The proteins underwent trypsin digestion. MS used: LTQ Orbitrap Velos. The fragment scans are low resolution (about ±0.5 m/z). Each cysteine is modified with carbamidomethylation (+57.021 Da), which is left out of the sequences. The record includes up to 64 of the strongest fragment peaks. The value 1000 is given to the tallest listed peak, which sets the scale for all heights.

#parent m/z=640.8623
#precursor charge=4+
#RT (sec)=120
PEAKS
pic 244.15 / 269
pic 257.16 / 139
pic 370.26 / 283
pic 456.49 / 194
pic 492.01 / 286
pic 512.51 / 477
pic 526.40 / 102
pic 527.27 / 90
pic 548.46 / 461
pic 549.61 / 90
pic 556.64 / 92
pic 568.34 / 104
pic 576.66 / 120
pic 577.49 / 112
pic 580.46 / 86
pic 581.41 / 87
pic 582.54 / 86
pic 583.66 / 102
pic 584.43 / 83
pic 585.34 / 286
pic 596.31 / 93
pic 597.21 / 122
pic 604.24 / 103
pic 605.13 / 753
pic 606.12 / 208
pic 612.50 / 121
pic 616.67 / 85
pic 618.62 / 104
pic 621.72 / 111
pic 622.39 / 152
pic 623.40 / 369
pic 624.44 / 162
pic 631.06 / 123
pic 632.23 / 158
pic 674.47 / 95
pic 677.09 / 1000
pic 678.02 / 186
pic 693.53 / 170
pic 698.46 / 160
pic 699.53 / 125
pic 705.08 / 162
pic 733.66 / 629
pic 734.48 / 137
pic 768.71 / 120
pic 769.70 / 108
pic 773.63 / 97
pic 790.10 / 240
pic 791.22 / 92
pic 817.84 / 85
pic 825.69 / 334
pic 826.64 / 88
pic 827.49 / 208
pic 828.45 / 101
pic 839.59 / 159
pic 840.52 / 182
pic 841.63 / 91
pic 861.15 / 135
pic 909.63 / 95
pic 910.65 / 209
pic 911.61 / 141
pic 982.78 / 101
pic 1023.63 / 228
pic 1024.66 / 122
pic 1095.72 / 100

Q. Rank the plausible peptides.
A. NAALPILFAALLAEEPVEIQNVPK (99%)

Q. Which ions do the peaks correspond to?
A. 244.15 (y2), 585.34 (y5), 698.46 (y6), 827.49 (y7), 1023.63 (y9), 512.51 (y9 2+), 677.09 (y12 2+), 733.66 (y13 2+), 790.10 (y14 2+), 825.69 (y15 2+), 861.15 (y16 2+), 257.16 (b3), 370.26 (b4), 580.46 (b6), 693.53 (b7), 840.52 (b8), 1095.72 (b11), 548.46 (b11 2+), 605.13 (b12 2+), 705.08 (b14 2+), 568.34 (y5-NH3), 828.45 (y7 iso1), 841.63 (b8 iso1), 1024.66 (y9 iso1)

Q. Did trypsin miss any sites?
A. The peptide contains none.

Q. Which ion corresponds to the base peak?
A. You are looking at y12 2+ at m/z 677.09, which corresponds to the last 12 residues (AEEPVEIQNVPK), charge 2+.